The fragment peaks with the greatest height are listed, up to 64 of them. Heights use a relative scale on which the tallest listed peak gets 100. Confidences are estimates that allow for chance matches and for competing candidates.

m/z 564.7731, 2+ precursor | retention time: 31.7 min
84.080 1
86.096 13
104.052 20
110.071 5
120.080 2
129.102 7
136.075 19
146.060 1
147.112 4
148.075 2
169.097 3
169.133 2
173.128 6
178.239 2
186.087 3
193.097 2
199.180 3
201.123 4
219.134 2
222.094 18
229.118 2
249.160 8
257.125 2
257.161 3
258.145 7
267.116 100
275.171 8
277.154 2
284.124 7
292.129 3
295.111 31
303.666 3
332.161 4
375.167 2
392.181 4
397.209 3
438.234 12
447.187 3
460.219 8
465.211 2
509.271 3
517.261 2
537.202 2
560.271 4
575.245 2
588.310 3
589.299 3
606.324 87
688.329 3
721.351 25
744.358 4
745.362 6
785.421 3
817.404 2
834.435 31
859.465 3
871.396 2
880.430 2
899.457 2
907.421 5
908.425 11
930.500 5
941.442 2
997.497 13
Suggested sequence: MYIDPAYQK - 0.99
Molecular formula: C52H77N11O15S
Theoretical neutral mass: 1127.5321 Da
Mass error: -0.4 ppm
Explained intensity: 80%
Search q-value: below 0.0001
Residues the ladder does not order: none
Peak labels:
84.080 1 Imm-K-NH3
86.096 13 Imm-L/I
104.052 20 Imm-M
110.071 5 ?
120.080 2 ?
129.102 7 y1-H2O
136.075 19 Imm-Y
146.060 1 ?
147.112 4 y1
148.075 2 ?
169.097 3 int PA
169.133 2 ?
173.128 6 ?
178.239 2 ?
186.087 3 ?
193.097 2 ?
199.180 3 ?
201.123 4 int ID-CO
219.134 2 ?
222.094 18 ?
229.118 2 int ID
249.160 8 int YI-CO
257.125 2 ?
257.161 3 y2-H2O
258.145 7 y2-NH3
267.116 100 a2
275.171 8 y2
277.154 2 int YI
284.124 7 int DPA
292.129 3 int YQ
295.111 31 b2
303.666 3 y5++
332.161 4 int PAY
375.167 2 ?
392.181 4 int YID
397.209 3 int IDPA
438.234 12 y3
447.187 3 int DPAY
460.219 8 int PAYQ
465.211 2 ?
509.271 3 y4
517.261 2 ?
537.202 2 ?
560.271 4 ?
575.245 2 ?
588.310 3 ?
589.299 3 y5-NH3
606.324 87 y5
688.329 3 ?
721.351 25 y6
744.358 4 ?
745.362 6 ?
785.421 3 ?
817.404 2 y7-NH3
834.435 31 y7
859.465 3 ?
871.396 2 ?
880.430 2 ?
899.457 2 ?
907.421 5 ?
908.425 11 ?
930.500 5 ?
941.442 2 ?
997.497 13 y8

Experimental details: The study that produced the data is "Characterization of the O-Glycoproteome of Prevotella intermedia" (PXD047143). The analysed material came from Prevotella intermedia ATCC 25611 = DSM 20706. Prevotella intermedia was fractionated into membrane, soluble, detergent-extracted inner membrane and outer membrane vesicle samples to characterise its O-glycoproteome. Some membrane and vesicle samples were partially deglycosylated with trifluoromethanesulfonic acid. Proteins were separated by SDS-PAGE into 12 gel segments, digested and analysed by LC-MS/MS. Sample conditions: strain: ATCC 25611. Digestion enzyme: trypsin. Spectrometer: Orbitrap Fusion Lumos.